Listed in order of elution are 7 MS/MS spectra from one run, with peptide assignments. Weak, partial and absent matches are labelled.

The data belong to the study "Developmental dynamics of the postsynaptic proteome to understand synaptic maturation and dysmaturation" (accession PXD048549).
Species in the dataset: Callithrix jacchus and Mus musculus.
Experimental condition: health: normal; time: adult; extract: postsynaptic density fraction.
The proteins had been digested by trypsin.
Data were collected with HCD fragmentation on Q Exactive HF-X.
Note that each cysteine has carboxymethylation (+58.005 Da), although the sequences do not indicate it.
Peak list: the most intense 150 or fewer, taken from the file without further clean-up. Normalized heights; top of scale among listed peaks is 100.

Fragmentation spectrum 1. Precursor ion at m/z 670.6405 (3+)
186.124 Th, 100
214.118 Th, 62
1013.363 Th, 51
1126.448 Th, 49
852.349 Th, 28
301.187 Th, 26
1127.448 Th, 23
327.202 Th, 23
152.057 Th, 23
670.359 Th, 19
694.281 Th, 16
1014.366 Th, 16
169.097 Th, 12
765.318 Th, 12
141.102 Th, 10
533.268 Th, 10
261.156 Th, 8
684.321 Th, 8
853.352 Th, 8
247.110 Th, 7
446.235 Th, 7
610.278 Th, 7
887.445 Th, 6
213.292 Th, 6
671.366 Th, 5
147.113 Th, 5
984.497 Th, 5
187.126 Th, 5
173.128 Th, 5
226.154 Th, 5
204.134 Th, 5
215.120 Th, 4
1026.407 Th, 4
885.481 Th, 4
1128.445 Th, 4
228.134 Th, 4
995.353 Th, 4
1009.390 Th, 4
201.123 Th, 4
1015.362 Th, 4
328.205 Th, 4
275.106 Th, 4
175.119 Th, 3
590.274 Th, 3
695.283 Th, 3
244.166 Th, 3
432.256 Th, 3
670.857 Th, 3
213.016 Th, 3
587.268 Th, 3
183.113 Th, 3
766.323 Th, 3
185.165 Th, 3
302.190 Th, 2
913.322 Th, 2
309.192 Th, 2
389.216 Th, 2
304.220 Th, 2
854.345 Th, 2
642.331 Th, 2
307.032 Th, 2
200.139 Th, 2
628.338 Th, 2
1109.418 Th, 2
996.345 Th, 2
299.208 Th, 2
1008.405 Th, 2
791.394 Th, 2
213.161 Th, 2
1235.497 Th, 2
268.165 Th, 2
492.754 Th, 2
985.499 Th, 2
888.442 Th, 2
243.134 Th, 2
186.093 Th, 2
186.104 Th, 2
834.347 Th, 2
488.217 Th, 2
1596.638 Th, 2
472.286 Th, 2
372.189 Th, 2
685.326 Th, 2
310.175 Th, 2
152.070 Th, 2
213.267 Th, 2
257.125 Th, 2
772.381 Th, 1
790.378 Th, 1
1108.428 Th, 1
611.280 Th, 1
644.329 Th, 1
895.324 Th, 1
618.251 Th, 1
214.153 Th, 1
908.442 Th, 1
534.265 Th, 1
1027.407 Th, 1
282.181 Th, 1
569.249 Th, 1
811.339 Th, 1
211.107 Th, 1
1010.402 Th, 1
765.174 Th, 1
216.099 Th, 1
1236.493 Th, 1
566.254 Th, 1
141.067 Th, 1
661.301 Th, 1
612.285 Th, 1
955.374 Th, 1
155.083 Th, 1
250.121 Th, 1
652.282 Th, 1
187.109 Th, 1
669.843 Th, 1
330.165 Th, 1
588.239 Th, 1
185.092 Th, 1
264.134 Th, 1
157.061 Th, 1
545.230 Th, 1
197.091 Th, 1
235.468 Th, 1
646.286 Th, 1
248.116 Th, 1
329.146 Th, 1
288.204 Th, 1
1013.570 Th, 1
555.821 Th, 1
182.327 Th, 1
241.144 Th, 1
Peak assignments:
147.113 → y(1)
204.134 → y(2)
301.187 → y(3)
590.274 → y(6)
887.445 → y(9)
984.497 → y(10)
492.754 → y(10) 2+
228.134 → b(2)
955.374 → b(9)
1026.407 → b(10)
186.124 → y(2)-H2O
772.381 → y(8)-H2O
211.107 → b(2)-NH3
1008.405 → b(10)-H2O
1009.390 → b(10)-NH3
200.139 → a(2)
187.126 → y(2)-H2O 13C
302.190 → y(3) 13C
888.442 → y(9) 13C
985.499 → y(10) 13C
1010.402 → b(10)-NH3 13C
1027.407 → b(10) 13C
Best match: INEDSN[+0.9840]HGSAPPSLSSDPGK - medium, 80% or other - very low, 20%
Neutral mass: 2008.900 Da

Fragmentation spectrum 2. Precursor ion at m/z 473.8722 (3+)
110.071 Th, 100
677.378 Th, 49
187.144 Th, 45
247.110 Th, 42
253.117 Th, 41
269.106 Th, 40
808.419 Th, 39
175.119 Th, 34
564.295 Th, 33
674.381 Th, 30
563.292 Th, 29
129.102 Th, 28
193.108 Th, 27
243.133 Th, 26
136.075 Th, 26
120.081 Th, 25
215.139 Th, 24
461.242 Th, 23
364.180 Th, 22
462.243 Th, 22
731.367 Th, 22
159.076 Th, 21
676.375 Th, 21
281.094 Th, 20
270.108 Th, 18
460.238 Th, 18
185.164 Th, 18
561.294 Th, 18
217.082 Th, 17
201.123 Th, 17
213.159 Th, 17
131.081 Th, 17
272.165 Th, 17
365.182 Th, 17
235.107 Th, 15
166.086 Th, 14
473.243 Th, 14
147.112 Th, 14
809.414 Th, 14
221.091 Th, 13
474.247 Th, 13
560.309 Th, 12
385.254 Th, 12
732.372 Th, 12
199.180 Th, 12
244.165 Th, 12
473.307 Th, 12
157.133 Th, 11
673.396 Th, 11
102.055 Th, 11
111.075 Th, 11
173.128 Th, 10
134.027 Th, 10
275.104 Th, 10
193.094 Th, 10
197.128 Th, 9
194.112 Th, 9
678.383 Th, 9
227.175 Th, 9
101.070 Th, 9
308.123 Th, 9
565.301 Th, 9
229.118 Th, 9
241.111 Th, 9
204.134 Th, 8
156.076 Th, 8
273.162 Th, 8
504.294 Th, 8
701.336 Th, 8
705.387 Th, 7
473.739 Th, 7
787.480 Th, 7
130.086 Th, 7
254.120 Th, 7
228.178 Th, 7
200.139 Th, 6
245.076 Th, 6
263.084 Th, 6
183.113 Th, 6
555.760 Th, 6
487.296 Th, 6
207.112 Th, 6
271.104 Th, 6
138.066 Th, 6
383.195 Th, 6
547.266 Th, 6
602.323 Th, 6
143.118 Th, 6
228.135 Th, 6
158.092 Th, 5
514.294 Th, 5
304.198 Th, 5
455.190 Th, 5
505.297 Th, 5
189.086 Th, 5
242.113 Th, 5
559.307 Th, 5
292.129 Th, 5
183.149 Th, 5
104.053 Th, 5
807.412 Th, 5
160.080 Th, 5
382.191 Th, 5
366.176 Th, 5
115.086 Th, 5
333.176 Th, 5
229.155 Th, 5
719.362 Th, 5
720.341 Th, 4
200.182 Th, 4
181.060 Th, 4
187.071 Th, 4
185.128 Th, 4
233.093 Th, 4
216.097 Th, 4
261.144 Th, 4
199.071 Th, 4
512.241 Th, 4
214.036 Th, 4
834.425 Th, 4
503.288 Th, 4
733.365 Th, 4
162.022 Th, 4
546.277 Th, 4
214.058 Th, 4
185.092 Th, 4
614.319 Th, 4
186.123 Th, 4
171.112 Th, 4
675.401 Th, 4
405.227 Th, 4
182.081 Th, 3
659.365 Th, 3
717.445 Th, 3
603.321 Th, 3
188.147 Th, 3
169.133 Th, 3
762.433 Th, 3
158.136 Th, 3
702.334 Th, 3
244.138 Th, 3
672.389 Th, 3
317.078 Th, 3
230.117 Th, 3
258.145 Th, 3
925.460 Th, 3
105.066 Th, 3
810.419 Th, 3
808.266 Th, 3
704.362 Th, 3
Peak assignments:
175.119 → y(1)
385.254 → y(3)
514.294 → y(4)
383.195 → y(6) 2+
512.241 → y(8) 2+
555.760 → y(9) 2+
158.092 → y(1)-NH3
134.027 → a(1)
281.094 → a(2)
102.055 → immonium E
110.071 → immonium H
120.081 → immonium F
111.075 → immonium H 13C
Best match: CFSEENHEPLR via the M+1 peak - low, 60% or other - low, 40%
Neutral mass: 1418.595 Da (M+1 peak)

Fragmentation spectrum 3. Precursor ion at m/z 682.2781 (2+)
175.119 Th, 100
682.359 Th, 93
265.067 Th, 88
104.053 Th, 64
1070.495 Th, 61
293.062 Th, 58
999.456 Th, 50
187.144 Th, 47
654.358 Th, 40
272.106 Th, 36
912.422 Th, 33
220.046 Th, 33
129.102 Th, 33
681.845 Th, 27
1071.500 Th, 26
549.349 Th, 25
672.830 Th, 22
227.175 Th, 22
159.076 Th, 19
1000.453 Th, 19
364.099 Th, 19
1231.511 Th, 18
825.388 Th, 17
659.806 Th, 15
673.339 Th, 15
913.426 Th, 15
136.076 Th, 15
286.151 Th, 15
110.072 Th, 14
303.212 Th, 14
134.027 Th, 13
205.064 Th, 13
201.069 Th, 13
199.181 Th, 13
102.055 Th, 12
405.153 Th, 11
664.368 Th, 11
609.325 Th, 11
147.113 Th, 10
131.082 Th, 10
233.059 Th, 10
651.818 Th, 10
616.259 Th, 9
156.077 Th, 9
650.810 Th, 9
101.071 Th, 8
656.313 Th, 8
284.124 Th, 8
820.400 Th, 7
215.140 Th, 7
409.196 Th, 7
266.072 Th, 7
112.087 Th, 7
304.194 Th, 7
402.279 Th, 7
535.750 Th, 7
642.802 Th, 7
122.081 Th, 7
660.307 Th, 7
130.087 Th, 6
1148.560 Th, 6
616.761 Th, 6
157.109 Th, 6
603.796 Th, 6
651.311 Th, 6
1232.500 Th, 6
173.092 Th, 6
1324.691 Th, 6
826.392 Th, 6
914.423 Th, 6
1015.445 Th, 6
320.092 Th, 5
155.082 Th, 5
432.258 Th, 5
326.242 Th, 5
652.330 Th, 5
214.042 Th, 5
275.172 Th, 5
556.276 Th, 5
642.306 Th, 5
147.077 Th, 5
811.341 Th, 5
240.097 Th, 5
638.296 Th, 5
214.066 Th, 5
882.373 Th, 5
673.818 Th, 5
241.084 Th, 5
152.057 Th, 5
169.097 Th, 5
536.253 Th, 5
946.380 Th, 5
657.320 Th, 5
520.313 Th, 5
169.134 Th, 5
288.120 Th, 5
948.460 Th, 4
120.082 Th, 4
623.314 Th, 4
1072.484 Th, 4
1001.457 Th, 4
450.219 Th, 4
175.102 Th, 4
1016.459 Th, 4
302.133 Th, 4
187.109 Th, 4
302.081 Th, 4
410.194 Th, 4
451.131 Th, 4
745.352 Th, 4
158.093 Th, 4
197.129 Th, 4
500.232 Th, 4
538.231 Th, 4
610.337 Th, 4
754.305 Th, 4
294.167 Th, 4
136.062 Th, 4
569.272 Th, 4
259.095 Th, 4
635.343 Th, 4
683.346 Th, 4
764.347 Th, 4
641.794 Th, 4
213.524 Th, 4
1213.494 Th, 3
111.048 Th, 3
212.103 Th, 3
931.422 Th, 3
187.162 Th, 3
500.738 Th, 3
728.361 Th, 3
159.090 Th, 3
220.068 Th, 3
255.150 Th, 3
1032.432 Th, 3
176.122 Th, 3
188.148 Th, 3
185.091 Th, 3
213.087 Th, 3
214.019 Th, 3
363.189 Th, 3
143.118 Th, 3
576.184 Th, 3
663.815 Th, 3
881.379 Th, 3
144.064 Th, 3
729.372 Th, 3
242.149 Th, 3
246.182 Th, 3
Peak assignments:
175.119 → y(1)
303.212 → y(2)
402.279 → y(3)
549.349 → y(4)
664.368 → y(5)
825.388 → y(6)
912.422 → y(7)
999.456 → y(8)
500.232 → y(8) 2+
1070.495 → y(9)
535.750 → y(9) 2+
1231.511 → y(10)
616.259 → y(10) 2+
293.062 → b(2)
364.099 → b(3)
451.131 → b(4)
157.109 → y(1)-H2O
158.093 → y(1)-NH3
1213.494 → y(10)-H2O
265.067 → a(2)
131.082 → internal AS-CO
159.076 → internal AS
205.064 → internal CA-CO
233.059 → internal CA
302.081 → internal CAS-H2O
320.092 → internal CAS
104.053 → immonium M
112.087 → immonium R-NH3
120.082 → immonium F
176.122 → y(1) 13C
266.072 → a(2) 13C
500.738 → y(8) 2+ 13C
536.253 → y(9) 2+ 13C
616.761 → y(10) 2+ 13C
826.392 → y(6) 13C
913.426 → y(7) 13C
914.423 → y(7) 13C2
1000.453 → y(8) 13C
1001.457 → y(8) 13C2
1071.500 → y(9) 13C
Best match: MCASSCDFVKR via the M+1 peak - high, 99%
Modified residues: only the fixed ones
Monoisotopic mass: 1361.5414 Da
Explained intensity: 45%
Neutral mass: 1362.542 Da (M+1 peak)

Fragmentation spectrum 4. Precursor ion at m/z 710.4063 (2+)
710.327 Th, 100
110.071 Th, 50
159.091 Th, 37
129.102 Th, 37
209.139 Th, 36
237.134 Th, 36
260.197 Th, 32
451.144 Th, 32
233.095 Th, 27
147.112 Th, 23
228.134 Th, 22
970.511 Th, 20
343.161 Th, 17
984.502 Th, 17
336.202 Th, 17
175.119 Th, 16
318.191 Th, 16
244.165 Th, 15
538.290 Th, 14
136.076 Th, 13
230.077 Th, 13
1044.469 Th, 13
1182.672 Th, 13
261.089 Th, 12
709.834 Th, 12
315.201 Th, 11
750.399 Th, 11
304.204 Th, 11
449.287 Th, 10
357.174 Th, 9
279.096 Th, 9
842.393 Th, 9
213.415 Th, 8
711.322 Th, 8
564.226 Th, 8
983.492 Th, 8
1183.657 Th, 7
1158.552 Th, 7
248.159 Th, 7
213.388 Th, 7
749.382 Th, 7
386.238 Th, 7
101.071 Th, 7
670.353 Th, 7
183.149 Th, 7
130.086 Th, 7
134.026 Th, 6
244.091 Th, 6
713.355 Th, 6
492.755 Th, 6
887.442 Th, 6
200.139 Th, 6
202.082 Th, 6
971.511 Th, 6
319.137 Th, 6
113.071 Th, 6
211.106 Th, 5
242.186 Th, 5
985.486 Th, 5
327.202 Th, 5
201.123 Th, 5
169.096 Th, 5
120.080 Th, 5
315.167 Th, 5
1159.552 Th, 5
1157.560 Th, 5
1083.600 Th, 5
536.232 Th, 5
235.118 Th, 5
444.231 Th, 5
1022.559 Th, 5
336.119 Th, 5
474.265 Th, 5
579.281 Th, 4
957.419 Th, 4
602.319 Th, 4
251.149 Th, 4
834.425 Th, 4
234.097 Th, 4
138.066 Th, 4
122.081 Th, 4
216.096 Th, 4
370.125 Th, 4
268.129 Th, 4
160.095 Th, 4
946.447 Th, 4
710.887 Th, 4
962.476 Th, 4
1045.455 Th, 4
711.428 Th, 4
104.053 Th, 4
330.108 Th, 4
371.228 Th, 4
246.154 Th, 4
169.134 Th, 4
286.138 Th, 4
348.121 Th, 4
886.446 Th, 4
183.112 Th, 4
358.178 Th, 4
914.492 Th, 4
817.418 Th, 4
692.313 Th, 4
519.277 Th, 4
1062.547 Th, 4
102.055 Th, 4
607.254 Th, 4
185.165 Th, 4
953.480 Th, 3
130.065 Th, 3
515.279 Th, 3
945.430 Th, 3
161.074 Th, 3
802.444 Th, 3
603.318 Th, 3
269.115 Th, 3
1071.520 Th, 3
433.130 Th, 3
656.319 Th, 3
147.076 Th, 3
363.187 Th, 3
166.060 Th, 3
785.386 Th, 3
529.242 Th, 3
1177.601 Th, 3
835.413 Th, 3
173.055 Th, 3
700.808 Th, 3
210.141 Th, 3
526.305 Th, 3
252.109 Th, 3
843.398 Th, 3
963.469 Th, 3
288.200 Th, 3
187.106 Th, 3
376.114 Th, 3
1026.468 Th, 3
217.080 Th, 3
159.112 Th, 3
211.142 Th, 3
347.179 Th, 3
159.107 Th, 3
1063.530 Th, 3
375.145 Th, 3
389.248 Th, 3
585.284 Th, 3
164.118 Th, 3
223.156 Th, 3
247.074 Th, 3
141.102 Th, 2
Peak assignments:
147.112 → y(1)
315.201 → y(3)
386.238 → y(4)
970.511 → y(10)
1083.600 → y(11)
1182.672 → y(12)
237.134 → b(2)
336.202 → b(3)
449.287 → b(4)
129.102 → y(1)-H2O
130.086 → y(1)-NH3
200.139 → y(2)-H2O
201.123 → y(2)-NH3
953.480 → y(10)-NH3
318.191 → b(3)-H2O
1183.657 → b(12)-H2O
209.139 → a(2)
228.134 → internal GVA
585.284 → internal PTETGV
102.055 → immonium E
110.071 → immonium H
210.141 → a(2) 13C
971.511 → y(10) 13C
Best match: HVVLPTETGVAPAK via the M+1 peak - fairly high, 85% or other - very low, 15%
Modified residues: none
Monoisotopic mass: 1417.7929 Da
Explained intensity: 28%
Protein: Microtubule-associated protein (MAP4, A0A8I3WY35)
Neutral mass: 1418.798 Da (M+1 peak)

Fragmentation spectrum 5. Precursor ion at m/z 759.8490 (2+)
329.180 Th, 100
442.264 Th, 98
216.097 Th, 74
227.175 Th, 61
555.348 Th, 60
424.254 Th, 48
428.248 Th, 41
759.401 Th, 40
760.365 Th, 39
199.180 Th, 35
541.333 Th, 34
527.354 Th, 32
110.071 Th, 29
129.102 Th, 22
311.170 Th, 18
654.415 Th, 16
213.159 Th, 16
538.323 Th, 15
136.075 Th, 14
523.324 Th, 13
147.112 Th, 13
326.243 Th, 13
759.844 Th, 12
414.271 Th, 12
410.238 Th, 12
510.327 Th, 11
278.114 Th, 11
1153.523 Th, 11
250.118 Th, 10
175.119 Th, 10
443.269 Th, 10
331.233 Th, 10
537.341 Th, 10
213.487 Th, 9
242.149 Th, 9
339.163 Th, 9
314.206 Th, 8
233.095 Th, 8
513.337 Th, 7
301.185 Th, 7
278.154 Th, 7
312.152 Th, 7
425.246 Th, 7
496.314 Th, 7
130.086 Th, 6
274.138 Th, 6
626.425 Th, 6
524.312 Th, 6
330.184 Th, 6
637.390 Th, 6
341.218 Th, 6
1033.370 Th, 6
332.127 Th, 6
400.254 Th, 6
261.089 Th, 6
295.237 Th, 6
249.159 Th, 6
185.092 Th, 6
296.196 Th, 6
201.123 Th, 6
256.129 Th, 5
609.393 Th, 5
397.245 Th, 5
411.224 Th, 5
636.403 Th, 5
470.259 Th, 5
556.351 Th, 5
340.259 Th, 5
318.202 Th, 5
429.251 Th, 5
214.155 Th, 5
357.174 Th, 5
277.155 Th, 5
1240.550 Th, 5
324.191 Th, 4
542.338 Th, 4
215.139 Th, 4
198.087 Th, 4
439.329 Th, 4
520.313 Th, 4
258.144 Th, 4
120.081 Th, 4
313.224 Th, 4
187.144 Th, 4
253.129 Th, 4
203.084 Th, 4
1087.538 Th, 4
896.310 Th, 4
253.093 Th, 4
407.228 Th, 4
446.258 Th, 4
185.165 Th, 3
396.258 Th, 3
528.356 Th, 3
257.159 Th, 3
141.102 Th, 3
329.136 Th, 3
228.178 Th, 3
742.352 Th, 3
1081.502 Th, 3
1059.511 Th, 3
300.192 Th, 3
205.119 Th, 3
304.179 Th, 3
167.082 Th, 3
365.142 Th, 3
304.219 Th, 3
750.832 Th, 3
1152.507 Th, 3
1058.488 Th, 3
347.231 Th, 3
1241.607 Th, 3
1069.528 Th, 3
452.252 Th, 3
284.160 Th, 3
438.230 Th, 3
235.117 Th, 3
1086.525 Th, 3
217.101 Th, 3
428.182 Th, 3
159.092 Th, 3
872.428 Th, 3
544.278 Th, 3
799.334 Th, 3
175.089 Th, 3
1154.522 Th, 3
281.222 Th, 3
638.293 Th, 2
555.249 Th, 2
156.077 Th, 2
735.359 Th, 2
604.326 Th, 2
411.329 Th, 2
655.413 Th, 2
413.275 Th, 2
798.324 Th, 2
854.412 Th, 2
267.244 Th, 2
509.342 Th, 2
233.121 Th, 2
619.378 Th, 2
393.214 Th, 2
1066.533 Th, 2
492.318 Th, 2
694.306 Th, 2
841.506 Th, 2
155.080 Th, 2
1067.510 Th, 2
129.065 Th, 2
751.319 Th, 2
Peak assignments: nothing assigned
Best match: unassigned
Neutral mass: 1517.683 Da

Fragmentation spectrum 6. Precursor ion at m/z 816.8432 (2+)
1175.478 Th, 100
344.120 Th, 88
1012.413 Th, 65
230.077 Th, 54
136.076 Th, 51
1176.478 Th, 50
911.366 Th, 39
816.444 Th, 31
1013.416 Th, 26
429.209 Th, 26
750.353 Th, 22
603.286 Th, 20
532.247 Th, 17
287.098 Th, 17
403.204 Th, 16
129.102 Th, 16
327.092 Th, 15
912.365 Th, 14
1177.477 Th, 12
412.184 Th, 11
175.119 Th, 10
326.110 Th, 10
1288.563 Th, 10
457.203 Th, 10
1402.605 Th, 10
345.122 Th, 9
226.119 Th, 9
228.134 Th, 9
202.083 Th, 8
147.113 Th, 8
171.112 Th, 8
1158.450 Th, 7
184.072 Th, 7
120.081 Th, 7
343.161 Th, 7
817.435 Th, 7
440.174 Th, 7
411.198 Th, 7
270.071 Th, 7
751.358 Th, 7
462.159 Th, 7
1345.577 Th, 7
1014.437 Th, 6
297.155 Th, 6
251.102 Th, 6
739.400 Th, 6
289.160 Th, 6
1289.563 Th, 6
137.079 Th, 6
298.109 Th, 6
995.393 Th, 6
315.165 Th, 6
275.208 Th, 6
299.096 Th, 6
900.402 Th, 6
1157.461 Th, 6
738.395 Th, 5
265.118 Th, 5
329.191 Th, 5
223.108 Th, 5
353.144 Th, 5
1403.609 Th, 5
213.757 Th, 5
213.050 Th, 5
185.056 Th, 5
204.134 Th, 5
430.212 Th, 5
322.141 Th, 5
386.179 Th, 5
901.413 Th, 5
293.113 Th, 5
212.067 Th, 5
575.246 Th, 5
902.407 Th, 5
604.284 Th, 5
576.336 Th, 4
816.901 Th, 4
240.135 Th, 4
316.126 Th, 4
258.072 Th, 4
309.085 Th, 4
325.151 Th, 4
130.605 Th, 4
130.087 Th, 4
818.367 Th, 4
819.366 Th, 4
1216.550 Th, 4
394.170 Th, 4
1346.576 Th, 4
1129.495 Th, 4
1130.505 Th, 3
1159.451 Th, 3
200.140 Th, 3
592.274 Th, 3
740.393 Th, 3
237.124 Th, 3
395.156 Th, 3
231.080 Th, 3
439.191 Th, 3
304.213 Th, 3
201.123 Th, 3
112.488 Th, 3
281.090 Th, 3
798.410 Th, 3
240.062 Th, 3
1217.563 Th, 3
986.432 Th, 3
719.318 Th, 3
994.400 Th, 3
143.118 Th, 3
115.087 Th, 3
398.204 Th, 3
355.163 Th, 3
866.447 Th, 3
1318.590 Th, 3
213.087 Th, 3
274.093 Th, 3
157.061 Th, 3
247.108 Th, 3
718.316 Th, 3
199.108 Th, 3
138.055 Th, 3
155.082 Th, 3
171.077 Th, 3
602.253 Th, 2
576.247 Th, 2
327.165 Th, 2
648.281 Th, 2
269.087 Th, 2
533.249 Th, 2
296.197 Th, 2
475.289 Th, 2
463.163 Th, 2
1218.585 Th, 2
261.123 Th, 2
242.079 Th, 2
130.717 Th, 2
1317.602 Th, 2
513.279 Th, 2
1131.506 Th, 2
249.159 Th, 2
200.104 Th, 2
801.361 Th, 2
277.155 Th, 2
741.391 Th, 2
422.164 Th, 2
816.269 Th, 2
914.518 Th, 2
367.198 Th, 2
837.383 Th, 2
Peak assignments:
175.119 → y(1)
289.160 → y(2)
403.204 → y(3)
532.247 → y(4)
603.286 → y(5)
750.353 → y(6)
911.366 → y(7)
1012.413 → y(8)
1175.478 → y(9)
1288.563 → y(10)
1345.577 → y(11)
1402.605 → y(12)
230.077 → b(2)
287.098 → b(3)
344.120 → b(4)
457.203 → b(5)
386.179 → y(3)-NH3
994.400 → y(8)-H2O
995.393 → y(8)-NH3
1157.461 → y(9)-H2O
1158.450 → y(9)-NH3
212.067 → b(2)-H2O
213.050 → b(2)-NH3
269.087 → b(3)-H2O
270.071 → b(3)-NH3
326.110 → b(4)-H2O
327.092 → b(4)-NH3
439.191 → b(5)-H2O
440.174 → b(5)-NH3
602.253 → b(6)-H2O
202.083 → a(2)
316.126 → a(4)
429.209 → a(5)
143.118 → internal GI-CO
171.112 → internal GI
228.134 → internal GGI
237.124 → internal YT-CO
247.108 → internal YT-H2O
249.159 → internal IY-CO
265.118 → internal YT
277.155 → internal IY
343.161 → internal DGGI
120.081 → immonium F
136.076 → immonium Y
137.079 → immonium Y 13C
231.080 → b(2) 13C
345.122 → b(4) 13C
430.212 → a(5) 13C
533.249 → y(4) 13C
604.284 → y(5) 13C
751.358 → y(6) 13C
912.365 → y(7) 13C
1013.416 → y(8) 13C
1159.451 → y(9)-NH3 13C
1176.478 → y(9) 13C
1177.477 → y(9) 13C2
1289.563 → y(10) 13C
1346.576 → y(11) 13C
1403.609 → y(12) 13C
Best match: NDGGIYTCFAENNR via the M+1 peak - high, 99%
Modified residues: only the fixed ones
Monoisotopic mass: 1630.6682 Da
Explained intensity: 69%
Neutral mass: 1631.672 Da (M+1 peak)

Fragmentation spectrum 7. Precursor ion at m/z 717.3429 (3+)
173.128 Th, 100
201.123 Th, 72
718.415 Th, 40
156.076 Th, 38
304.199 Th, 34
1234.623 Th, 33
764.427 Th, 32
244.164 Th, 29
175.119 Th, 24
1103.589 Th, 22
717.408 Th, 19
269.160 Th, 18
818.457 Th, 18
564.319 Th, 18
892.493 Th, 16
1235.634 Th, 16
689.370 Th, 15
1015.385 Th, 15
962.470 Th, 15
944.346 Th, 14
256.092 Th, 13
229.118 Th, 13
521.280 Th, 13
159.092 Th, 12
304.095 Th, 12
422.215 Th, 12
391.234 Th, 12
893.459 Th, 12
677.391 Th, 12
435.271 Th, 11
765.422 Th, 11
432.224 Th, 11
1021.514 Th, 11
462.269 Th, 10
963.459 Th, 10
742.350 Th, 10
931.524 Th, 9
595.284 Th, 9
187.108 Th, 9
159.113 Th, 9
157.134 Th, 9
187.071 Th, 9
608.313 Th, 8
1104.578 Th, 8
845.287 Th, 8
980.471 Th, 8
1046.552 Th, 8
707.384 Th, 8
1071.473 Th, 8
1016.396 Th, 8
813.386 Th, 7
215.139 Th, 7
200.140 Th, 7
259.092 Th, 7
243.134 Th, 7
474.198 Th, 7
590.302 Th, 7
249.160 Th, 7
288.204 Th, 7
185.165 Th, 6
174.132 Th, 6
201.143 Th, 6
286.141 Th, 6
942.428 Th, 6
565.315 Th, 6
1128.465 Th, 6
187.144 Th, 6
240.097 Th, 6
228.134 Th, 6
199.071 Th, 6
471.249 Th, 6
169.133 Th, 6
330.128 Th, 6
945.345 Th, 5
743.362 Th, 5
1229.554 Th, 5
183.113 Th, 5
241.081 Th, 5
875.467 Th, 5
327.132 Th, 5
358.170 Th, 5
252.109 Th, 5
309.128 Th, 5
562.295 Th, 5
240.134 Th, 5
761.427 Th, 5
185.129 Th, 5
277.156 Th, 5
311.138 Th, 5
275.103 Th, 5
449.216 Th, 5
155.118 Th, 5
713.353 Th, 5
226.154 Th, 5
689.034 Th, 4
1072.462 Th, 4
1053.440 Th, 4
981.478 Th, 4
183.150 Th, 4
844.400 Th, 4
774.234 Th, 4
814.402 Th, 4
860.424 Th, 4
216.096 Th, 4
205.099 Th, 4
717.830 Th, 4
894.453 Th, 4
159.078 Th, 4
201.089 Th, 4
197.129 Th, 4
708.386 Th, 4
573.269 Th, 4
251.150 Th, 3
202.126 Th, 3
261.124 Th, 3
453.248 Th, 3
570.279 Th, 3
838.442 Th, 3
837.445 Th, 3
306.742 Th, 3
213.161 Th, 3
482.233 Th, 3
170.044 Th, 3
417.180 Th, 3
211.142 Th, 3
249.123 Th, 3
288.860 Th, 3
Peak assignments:
156.076 → y(1)
269.160 → y(2)
432.224 → y(3)
595.284 → y(4)
742.350 → y(5)
813.386 → y(6)
942.428 → y(7)
1071.473 → y(8)
252.109 → b(2)
309.128 → b(3)
422.215 → b(4)
521.280 → b(5)
608.313 → b(6)
707.384 → b(7)
893.459 → b(9)
980.471 → b(10)
251.150 → y(2)-H2O
590.302 → b(6)-H2O
689.370 → b(7)-H2O
962.470 → b(10)-H2O
963.459 → b(10)-NH3
482.233 → b(10)-NH3 2+
286.141 → internal VGE
330.128 → internal EEA
474.198 → internal FYY
708.386 → b(7) 13C
981.478 → b(10) 13C
Best match: NHGLVSVGESVEEAFYYIH - high, 99%
Modified residues: none
Monoisotopic mass: 2149.0116 Da
Explained intensity: 21%
Neutral mass: 2149.007 Da
Cleavage: one end was not made by the enzyme